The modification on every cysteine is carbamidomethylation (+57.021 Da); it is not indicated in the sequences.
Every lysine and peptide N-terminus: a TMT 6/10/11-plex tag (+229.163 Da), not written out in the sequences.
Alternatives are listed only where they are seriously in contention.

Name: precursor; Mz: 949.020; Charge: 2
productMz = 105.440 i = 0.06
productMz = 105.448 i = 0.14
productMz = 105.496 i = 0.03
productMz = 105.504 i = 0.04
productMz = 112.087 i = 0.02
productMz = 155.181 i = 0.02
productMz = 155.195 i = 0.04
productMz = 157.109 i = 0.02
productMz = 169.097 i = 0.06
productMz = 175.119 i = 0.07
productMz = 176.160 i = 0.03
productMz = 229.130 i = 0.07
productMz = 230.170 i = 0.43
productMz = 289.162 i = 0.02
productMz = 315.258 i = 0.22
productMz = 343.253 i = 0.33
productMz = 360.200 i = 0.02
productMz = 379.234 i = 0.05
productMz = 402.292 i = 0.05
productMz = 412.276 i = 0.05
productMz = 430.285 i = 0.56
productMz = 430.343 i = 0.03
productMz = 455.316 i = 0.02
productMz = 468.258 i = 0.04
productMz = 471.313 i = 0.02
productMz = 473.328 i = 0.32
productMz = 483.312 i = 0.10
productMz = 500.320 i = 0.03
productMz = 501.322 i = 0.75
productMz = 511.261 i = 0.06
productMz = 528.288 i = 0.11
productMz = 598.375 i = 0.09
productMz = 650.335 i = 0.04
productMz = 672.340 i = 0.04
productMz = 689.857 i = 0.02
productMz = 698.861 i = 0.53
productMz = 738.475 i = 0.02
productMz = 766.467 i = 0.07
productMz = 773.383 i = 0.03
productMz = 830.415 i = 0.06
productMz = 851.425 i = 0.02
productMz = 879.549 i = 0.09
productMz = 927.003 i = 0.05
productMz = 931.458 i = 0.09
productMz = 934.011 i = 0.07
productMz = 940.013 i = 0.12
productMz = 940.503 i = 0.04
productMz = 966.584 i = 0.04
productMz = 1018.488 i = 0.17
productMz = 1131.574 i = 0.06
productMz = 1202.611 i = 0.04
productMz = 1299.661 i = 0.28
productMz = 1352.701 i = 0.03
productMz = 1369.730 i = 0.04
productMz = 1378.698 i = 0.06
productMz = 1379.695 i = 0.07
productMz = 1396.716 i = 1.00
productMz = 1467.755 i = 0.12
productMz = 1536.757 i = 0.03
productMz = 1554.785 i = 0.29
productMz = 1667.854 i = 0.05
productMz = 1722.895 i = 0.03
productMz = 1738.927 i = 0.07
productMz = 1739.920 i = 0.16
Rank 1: LSAPPALSTGTGSPAAGGR (secure)
Elemental formula: C78[13C]4H138N23[15N]O27
Theoretical neutral mass: 1896.0268 Da
Explained intensity: 85%
Bond coverage: 15 of 18
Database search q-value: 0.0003
Protein: Coronin (CORO1B, A0A8V0ZQD9)
Species: Gallus gallus
Measured neutral mass: 1896.025 Da
Fragment ions:
* 175.119 = y1+
* 289.162 = y3+
* 360.200 = y4+
* 528.288 = y6+
* 672.340 = y8+
* 773.383 = y9+
* 830.415 = y10+
* 931.458 = y11+
* 1018.488 = y12+
* 1131.574 = y13+
* 1202.611 = y14+
* 1299.661 = y15+
* 650.335 = y15++
* 1396.716 = y16+
* 698.861 = y16++
* 1467.755 = y17+
* 1554.785 = y18+
* 343.253 = b1+
* 430.285 = b2+
* 501.322 = b3+
* 598.375 = b4+
* 766.467 = b6+
* 879.549 = b7+
* 966.584 = b8+
* 157.109 = y1-H2O+
* 511.261 = y6-NH3+
* 1378.698 = y16-H2O+
* 1379.695 = y16-NH3+
* 689.857 = y16-H2O++
* 412.276 = b2-H2O+
* 483.312 = b3-H2O+
* 315.258 = a1+
* 402.292 = a2+
* 473.328 = a3+
* 738.475 = a6+
* 940.013 = parent-H2O++
* 940.503 = parent-NH3++
* 169.097 = int. AP
* 379.234 = int. PPAL
* 112.087 = imm(R-NH3)
* 230.170 = intact tag

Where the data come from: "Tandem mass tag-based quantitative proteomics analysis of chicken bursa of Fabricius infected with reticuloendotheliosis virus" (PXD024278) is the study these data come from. organism=Gallus gallus. Conditions of this sample: strain: specific-pathogen-free chicken; material: bursa of Fabricius; fraction: 5. The peptides result from digestion with trypsin. Acquisition: HCD on Q Exactive Plus.